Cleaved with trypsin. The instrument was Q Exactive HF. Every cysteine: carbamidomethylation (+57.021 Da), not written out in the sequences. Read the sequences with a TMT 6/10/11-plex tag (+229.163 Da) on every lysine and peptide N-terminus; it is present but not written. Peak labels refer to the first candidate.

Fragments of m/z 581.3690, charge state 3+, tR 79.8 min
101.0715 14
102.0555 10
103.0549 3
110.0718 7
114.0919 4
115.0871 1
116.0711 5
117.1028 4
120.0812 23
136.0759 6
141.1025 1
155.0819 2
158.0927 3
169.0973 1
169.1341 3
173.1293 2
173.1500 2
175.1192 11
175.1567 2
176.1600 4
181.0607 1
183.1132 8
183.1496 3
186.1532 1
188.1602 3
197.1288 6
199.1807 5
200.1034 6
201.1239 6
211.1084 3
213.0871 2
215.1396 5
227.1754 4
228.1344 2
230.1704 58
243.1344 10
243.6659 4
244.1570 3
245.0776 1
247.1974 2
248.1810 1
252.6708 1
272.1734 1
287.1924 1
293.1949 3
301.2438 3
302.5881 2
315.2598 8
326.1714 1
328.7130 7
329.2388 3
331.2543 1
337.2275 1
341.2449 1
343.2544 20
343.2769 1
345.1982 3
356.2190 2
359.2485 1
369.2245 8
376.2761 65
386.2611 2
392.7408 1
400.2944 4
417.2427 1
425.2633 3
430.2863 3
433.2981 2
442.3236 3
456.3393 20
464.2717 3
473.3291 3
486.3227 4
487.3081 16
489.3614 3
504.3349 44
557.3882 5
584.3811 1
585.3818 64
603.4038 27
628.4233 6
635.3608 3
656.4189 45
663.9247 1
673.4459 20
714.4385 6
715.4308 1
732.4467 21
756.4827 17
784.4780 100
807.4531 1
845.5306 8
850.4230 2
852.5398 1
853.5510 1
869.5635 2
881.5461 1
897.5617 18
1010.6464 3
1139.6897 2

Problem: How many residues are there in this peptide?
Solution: A total of 11 residues.

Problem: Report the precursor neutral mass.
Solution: A neutral mass of 1741.085 Da follows from (m/z − 1.00728) × 3.

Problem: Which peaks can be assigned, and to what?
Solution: y1 +K 376.28, y2 +Q 504.33, y2^2 252.67, y3 +V 603.40, y4 +E 732.45, y5 +L 845.53, b1 +L 343.25, b2 +L 456.34, b3 +E 585.38, b4 +A 656.42, b5 +Q 784.48, b6 +I 897.56, b7 +L 1010.65, b8 +E 1139.69, y1-NH3 359.25, y2-H2O 486.32, y2-NH3 487.31, y2-NH3^2 244.16, y4-H2O 714.44, y9-NH3^2 635.36, a1 315.26, a3 557.39, a4 628.42, a5 756.48, a6 869.56, internal-IL-CO 199.18, internal-AQ 200.10, internal-LE-CO 215.14, internal-IL 227.18, internal-VQ 228.13, internal-LE 243.13, internal-ILE 356.22, Q immonium 101.07, E immonium 102.06, tag ion 230.17

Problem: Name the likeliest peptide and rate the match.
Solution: LLEAQILEVQK
Assignment confidence: 99%